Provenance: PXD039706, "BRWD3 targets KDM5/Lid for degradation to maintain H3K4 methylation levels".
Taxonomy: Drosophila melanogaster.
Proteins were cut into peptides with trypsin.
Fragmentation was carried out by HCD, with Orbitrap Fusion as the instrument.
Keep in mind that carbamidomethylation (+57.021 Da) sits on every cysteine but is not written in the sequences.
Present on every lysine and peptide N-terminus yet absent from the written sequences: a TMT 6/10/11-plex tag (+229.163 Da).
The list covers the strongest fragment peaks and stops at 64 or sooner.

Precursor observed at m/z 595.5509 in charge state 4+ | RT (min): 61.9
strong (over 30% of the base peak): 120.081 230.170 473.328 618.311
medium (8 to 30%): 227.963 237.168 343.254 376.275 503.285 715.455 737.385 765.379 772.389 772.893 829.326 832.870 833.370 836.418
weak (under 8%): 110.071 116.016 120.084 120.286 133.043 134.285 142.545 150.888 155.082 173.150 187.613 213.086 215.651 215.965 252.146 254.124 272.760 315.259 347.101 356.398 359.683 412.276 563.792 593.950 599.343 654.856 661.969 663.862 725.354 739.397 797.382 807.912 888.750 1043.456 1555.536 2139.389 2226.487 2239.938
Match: ICDFAGCENRPDLEPK
Estimated confidence: very high, 99%
Mass error: -0.8 ppm | Source protein: HL04814p (slf, Q8SZK9) | Position in protein: 116-131 | Organism: Drosophila melanogaster | Neutral mass: 2378.174 Da | Order taken from the database: G6-C7, N9-D12, L13-E14
Marked peaks: 120.081 -> F immonium, 133.043 -> C(cam) immonium, 213.086 -> int(PD), 230.170 -> whole tag, 237.168 -> y2++, 315.259 -> a1, 343.254 -> b1, 347.101 -> int(GCE), 376.275 -> y1, 473.328 -> y2, 503.285 -> b2, 599.343 -> y8++, 618.311 -> b3, 654.856 -> y9-H2O++, 663.862 -> y9++, 715.455 -> y4, 737.385 -> a4, 765.379 -> b4, 772.389 -> y11++, 772.893 -> y11++ iso1, 807.912 -> y12++, 832.870 -> b12++, 836.418 -> b5